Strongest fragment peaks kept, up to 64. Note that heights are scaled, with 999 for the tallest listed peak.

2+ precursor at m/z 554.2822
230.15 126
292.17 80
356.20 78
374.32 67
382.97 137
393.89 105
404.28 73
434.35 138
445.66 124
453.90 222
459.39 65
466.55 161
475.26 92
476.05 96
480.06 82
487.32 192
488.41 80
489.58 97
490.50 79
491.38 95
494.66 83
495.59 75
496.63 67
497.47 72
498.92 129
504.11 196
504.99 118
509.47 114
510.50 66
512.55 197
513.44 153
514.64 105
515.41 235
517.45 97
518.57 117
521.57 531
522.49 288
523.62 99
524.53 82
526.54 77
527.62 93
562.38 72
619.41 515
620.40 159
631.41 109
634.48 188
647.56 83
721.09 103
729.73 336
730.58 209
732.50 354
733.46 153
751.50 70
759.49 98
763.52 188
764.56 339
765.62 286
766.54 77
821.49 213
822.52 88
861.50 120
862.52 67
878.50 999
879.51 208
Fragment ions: 230.15 (b2) | 434.35 (y4) | 504.11 (y9++) | 634.48 (y6) | 763.52 (y7) | 861.50 (y8-NH3) | 878.50 (y8) | 879.51 (y8 isotope)
Top hit: TQDESISTVK 0.99
Modified residues: none; Precursor mass error: +3.9 ppm; Backbone bonds with an ion: 5 of 9; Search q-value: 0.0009

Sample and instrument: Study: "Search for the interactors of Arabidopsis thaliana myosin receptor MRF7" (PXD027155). Origin (species): Arabidopsis thaliana. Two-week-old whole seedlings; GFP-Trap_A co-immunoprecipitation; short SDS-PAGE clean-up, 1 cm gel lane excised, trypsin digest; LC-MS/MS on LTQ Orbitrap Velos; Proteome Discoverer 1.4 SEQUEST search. The sample: strain: Col-0; material: whole seedlings; genotype: overexpression of GFP-ΔMRF7 (lacking DUF593); treatment: GFP-Trap pull-down; time: 2 weeks; medium: half-strength MS agar; extract: GFP-Trap co-immunoprecipitate, in-gel trypsin digest. The proteins had been digested by trypsin. Spectra were acquired by CID fragmentation; the instrument was LTQ Orbitrap Velos. Fragments were measured at unit resolution, so match them within 0.5 m/z.